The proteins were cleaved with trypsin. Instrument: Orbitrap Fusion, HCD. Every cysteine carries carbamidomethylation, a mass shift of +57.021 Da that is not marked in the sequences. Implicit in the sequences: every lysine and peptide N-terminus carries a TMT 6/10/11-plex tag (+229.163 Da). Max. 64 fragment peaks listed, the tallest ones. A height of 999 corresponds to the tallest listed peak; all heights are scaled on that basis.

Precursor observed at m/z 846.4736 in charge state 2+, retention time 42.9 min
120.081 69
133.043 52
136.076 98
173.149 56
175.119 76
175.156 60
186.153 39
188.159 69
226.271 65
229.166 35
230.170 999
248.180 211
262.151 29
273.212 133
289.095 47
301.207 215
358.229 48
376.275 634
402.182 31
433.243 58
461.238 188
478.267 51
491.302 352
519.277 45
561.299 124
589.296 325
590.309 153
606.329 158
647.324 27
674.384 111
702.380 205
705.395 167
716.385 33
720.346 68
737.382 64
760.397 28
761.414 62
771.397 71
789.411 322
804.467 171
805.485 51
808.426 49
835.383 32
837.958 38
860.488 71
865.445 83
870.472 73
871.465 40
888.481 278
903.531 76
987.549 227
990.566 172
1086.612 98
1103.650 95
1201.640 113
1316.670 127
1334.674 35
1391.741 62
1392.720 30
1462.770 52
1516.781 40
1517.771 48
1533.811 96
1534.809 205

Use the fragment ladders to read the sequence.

Precursor m/z 846.4736, charge 2+, neutral mass 1690.933 Da.

y series, reading in from the C-terminus, initial value water plus a proton (19.018):
y1 376.275: +357.257 = K(+229.16)
y2 491.302: +115.027 = D
y3 606.329: +115.027 = D
y4 705.395: +99.066 = V
y5 804.467: +99.072 = V
y6 903.531: +99.064 = V
y7 990.566: +87.035 = S
y8 1103.650: +113.084 = L/I
y10 1391.741: +288.091 = possibly C(+57.02) + Q (order not shown)
Step from the final y ion to the whole peptide (MH+): 300.20 = A with the terminal +229.16

b ladder, starting at 1.007 for a proton, read from the N-terminus:
b1 301.207: +300.200 = A with the terminal +229.16
b2 461.238: +160.031 = C(+57.02)
b3 589.296: +128.058 = Q
b4 702.380: +113.084 = L/I
b5 789.411: +87.031 = S
b6 888.481: +99.070 = V
b7 987.549: +99.068 = V
b8 1086.612: +99.063 = V
b9 1201.640: +115.028 = D
b10 1316.670: +115.030 = D
MH+ minus water minus the last b ion: 357.26 = K(+229.16)

Assigned peptide ACQLSVVVDDK, theoretical mass 1690.933 Da. Caveat: nothing in these steps tells L from I.

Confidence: 99%
Ion assignments: [(230.170, "cleaved tag"), (376.275, "y1"), (491.302, "y2"), (589.296, "b3"), (789.411, "b5"), (888.481, "b6"), (987.549, "b7"), (301.207, "b1"), (702.380, "b4"), (461.238, "b2"), (990.566, "y7"), (804.467, "y5"), (705.395, "y4"), (606.329, "y3"), (273.212, "a1"), (1316.670, "b10"), (561.299, "a3"), (1201.640, "b9"), (674.384, "a4"), (1086.612, "b8"), (1103.650, "y8"), (903.531, "y6"), (870.472, "b6-H2O"), (771.397, "b5-H2O"), (860.488, "a6"), (761.414, "a5"), (1391.741, "y10"), (433.243, "a2"), (133.043, "C(cam) immonium"), (289.095, "CQ internal"), (837.958, "precursor-NH3^2"), (402.182, "CQL internal")]